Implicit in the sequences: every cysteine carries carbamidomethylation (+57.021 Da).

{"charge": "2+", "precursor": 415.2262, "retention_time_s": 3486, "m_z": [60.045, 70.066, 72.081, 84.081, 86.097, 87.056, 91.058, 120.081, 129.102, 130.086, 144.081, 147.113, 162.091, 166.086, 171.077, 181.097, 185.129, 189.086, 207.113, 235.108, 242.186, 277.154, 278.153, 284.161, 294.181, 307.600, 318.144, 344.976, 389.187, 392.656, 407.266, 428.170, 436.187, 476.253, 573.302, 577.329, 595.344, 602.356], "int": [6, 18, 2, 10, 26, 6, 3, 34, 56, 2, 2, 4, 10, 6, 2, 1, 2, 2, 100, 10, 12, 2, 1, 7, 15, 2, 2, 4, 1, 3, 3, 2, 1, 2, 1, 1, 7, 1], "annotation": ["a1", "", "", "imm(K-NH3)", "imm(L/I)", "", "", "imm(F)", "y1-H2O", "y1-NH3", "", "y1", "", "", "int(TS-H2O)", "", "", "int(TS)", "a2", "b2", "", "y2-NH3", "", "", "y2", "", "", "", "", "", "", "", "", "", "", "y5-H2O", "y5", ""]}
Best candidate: SFLTSFK - 0.60
Neutral mass: 828.438 Da

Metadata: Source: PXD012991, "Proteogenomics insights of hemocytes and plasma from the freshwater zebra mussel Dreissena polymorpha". Taxonomy: Dreissena polymorpha. Cleavage enzyme: trypsin. The instrument used was Q Exactive.